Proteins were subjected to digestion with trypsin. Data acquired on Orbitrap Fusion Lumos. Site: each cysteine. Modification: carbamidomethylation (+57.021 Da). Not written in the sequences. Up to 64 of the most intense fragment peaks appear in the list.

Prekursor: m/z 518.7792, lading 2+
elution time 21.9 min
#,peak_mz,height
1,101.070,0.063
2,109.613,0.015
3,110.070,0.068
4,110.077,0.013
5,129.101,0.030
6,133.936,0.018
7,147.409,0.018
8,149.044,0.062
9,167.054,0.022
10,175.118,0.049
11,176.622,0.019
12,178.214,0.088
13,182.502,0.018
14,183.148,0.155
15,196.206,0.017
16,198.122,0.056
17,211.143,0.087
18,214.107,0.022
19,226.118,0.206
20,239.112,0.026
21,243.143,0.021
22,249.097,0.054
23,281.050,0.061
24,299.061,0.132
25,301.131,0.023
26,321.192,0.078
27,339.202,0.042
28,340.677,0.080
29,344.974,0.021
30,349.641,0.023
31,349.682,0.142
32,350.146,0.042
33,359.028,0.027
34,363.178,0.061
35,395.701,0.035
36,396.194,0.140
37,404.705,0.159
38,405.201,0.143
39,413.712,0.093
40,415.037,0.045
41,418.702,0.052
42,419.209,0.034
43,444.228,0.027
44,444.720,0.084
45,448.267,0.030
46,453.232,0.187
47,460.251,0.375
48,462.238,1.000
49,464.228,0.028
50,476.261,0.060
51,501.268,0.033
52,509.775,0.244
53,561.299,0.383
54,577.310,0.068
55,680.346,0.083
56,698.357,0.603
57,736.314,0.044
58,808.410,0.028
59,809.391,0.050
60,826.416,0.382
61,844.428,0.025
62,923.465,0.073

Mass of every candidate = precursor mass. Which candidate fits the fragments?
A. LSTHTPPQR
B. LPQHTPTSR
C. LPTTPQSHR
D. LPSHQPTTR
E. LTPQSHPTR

B (LPQHTPTSR). The counts of b and y ions that match are 3 for A, 13 for B, 6 for C, 6 for D and 3 for E.

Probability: 99%
Matched peaks: 175.118 is y1 +R | 460.251 is y4 +PTS | 561.299 is y5 +T | 698.357 is y6 +H | 349.682 is y6 2+ | 826.416 is y7 +Q | 413.712 is y7 2+ | 923.465 is y8 +P | 462.238 is y8 2+ | 211.143 is b2 +LP | 339.202 is b3 +Q | 476.261 is b4 +H | 577.310 is b5 +T | 680.346 is y6-H2O | 340.677 is y6-H2O 2+ | 808.410 is y7-H2O | 809.391 is y7-NH3 | 404.705 is y7-H2O 2+ | 405.201 is y7-NH3 2+ | 453.232 is y8-H2O 2+ | 321.192 is b3-H2O | 844.428 is b8-H2O | 183.148 is a2 | 448.267 is a4 | 509.775 is parent-H2O 2+ | 198.122 is internal PQ-CO | 226.118 is internal PQ | 239.112 is internal HT | 363.178 is internal PQH | 464.228 is internal PQHT | 101.070 is Q immonium | 110.070 is H immonium